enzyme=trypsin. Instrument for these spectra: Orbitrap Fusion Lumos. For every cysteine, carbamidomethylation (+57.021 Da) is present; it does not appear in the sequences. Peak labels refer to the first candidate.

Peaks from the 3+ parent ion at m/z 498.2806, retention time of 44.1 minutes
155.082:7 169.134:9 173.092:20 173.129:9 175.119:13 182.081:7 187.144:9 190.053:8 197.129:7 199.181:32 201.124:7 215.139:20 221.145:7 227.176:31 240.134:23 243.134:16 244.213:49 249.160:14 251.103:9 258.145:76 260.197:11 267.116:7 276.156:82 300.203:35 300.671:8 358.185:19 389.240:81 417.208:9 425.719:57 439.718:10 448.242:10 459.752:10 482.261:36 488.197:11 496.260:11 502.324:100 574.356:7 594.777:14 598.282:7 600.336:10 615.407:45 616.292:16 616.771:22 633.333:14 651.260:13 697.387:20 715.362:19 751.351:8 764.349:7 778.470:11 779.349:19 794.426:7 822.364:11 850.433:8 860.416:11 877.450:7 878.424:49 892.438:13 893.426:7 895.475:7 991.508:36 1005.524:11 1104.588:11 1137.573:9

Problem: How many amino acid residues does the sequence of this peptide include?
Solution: Its length is 12 residues.

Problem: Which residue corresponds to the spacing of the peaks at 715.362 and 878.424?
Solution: They sit 163.062 apart, and that matches tyrosine (Y) (residue mass 163.063).

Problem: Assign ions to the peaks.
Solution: 276.156: y2; 389.240: y3; 502.324: y4; 615.407: y5; 778.470: y6; 1137.573: y9; 633.333: y10 2+; 697.387: y11 2+; 600.336: b5; 300.671: b5 2+; 715.362: b6; 358.185: b6 2+; 878.424: b7; 439.718: b7 2+; 991.508: b8; 496.260: b8 2+; 1104.588: b9; 258.145: y2-H2O; 860.416: b7-H2O; 850.433: a7; 199.181: int(LI-CO); 215.139: int(IE-CO); 227.176: int(LI); 243.134: int(IE); 488.197: int(KEDD)

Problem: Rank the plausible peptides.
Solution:
#1 VKKEDDYLIIEK | 99%

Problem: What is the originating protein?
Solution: Cleavage and polyadenylation specificity factor subunit, putative (EHI_106110, C4M386), residues 517 to 528.

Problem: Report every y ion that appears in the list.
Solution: y2, y3, y4, y5, y6, y9, y10 and y11.

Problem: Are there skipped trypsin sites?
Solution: The missed-cleavage count is 2, with no cut after K2 and K3.